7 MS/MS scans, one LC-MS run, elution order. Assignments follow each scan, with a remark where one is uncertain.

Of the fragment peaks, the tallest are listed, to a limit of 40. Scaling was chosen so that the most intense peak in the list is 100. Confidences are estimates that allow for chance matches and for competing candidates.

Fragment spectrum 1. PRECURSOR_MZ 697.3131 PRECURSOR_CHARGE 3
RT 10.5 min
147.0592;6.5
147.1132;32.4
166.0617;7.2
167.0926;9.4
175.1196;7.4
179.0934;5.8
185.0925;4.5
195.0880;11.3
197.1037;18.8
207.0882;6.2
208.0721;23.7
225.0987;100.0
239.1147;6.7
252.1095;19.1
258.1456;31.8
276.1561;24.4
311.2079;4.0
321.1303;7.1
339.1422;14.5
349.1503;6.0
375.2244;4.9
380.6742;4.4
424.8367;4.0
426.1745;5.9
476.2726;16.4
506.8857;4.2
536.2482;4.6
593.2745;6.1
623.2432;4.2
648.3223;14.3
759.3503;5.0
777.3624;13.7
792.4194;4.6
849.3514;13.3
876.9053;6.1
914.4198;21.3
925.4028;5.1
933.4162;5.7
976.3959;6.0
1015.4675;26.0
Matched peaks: y1 = 147.11, a2 = 197.10, b2-18 = 207.09, b2 = 225.10, TH internal = 239.11, HN internal = 252.11, y2-18 = 258.15, y2 = 276.16, b3-18 = 321.13, b3 = 339.14, NSF internal = 349.15, y3 = 375.22, y7-17^2 = 380.67, b4 = 426.17, y4 = 476.27, y6 = 648.32, y13^2 = 759.35, y7 = 777.36, b15-18^2 = 849.35, y8 = 914.42, y16^2 = 933.42, b8 = 976.40, y9 = 1015.47
Peptide call: SHNSFTC[+71.0371]QVTHEGDTVEK 70%

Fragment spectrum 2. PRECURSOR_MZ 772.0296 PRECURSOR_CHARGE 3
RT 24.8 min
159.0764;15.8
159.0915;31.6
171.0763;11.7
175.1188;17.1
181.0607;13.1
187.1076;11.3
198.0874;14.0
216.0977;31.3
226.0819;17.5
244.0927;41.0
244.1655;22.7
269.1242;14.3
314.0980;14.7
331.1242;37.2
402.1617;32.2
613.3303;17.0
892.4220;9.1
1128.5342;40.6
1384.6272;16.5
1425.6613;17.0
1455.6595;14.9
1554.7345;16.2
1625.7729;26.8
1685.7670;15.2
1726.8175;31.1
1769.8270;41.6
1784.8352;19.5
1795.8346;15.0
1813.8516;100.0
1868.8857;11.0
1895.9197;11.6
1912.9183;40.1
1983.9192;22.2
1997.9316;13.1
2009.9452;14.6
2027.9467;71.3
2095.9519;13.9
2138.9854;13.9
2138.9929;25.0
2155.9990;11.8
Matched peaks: no ion series assigned
Peptide call: not identified

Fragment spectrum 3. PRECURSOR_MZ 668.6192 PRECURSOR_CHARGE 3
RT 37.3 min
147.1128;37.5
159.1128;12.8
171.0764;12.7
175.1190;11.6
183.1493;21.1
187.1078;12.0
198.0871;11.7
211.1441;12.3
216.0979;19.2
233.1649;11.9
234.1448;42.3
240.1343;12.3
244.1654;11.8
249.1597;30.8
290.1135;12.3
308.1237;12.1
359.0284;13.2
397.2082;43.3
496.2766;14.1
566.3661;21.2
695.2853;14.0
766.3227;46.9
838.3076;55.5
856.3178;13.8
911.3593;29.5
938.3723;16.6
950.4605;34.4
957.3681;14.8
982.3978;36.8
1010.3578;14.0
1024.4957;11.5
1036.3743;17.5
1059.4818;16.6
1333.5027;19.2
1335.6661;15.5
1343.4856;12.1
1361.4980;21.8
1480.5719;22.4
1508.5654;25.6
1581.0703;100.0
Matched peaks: y1 = 147.11, b2-18 = 198.09, b2 = 216.10, y2 = 234.14, GSY-18 internal = 290.11, GSY internal = 308.12, y3 = 397.21, y4 = 496.28, y8 = 950.46, b9-18 = 1036.37, b12-18 = 1343.49, b12 = 1361.50, a13 = 1480.57, b13 = 1508.57
Peptide call: NTQPIMDTDGSYFVYSK with a potassium ion in place of a proton (+37.956 Da) (unlocalised) 90%

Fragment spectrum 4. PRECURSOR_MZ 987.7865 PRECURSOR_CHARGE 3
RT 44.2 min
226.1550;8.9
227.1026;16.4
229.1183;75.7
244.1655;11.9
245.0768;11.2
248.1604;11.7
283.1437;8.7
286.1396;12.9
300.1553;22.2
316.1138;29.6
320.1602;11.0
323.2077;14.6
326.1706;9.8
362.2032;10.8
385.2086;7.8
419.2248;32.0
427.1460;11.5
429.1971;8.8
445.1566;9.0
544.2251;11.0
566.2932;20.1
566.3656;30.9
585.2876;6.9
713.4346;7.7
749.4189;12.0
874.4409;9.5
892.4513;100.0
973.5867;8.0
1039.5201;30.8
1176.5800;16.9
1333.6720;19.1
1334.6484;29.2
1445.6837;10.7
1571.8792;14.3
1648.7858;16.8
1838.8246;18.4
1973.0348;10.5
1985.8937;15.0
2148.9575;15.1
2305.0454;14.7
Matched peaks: b2 = 229.12, ED internal = 245.08, y2 = 248.16, DLG internal = 286.14, b3 = 300.16, AED internal = 316.11, GVY internal = 320.16, y4 = 362.20, DLGV internal = 385.21, y5 = 419.22, b4 = 429.20, EAED internal = 445.16, b5 = 544.23, y6 = 566.29, y9-18 = 874.44, y9 = 892.45, y10 = 1039.52, y11 = 1176.58, y13 = 1334.65, y14-17 = 1445.68, y15 = 1648.79, y17 = 1985.89, y18 = 2148.96, y20 = 2305.05
Peptide call: VEAEDLGVYYC[+71.0371]WQGTHFPQTFGGGTK 75%

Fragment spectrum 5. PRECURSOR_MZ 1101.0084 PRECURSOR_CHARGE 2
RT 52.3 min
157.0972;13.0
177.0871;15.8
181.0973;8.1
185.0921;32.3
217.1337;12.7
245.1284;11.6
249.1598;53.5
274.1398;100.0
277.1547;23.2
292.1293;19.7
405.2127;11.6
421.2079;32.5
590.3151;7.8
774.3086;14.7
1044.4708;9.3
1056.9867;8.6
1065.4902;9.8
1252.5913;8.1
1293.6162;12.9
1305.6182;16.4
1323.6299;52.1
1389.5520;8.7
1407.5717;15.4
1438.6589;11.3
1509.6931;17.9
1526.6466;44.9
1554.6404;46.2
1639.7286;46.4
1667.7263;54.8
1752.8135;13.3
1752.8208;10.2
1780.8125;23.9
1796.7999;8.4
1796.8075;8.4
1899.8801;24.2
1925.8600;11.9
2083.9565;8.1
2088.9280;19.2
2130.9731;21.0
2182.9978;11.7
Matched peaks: PS-28 internal = 157.10, y2 = 177.09, PS internal = 185.09, FP-28 internal = 217.13, FP internal = 245.13, a2 = 249.16, y3 = 274.14, b2 = 277.15, YQ internal = 292.13, b3 = 405.21, y4 = 421.21, b13-18 = 1389.55, b13 = 1407.57, y13 = 1438.66, y14 = 1509.69, a14 = 1526.65, b14 = 1554.64, a15 = 1639.73, b15 = 1667.73, a16 = 1752.81, b16 = 1780.81, y17 = 1796.81
Peptide call: IYQGTEADSIFSGFLIFPSA with a calcium ion in place of two protons (+37.947 Da) (unlocalised) 90%

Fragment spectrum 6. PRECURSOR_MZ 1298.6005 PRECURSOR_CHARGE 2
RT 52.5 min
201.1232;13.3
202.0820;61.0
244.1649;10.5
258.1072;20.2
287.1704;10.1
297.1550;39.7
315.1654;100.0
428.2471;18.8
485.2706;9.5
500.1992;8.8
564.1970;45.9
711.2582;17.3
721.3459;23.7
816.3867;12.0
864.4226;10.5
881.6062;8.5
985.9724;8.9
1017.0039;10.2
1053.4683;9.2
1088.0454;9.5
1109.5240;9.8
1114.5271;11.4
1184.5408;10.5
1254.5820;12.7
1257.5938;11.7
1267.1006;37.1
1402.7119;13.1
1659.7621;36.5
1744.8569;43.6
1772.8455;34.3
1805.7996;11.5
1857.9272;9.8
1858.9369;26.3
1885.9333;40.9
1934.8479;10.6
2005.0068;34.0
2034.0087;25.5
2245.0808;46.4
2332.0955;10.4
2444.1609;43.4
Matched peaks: SL internal = 201.12, b2 = 202.08, a3 = 287.17, b3-18 = 297.16, b3 = 315.17, b4 = 428.25, b5 = 485.27, y5-64 = 500.20, y5 = 564.20, y6 = 711.26, b16 = 1659.76, a17 = 1744.86, b17 = 1772.85, a18 = 1857.93, b18 = 1885.93, y18-64 = 1934.85, b21 = 2245.08
Peptide call: NSLLGIEGANSIFTGFLLFPDM[+15.9949]DA, carrying a calcium ion in place of two protons (+37.947 Da) at an undetermined site 35%

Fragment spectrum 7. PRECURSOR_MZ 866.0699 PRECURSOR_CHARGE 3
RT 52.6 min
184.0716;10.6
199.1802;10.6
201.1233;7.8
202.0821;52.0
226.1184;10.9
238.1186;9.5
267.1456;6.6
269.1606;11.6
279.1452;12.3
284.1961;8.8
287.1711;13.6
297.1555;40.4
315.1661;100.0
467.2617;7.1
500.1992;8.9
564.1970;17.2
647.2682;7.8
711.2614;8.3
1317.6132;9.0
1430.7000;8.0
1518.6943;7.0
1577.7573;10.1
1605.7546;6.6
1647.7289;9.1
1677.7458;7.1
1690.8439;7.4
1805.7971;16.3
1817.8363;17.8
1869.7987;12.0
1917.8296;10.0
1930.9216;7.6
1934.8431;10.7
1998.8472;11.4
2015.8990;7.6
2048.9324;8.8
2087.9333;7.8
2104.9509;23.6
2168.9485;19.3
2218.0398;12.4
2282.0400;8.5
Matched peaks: no ion series assigned
Peptide call: none found

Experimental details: The peptides result from digestion with trypsin. Instrument of acquisition: Q Exactive.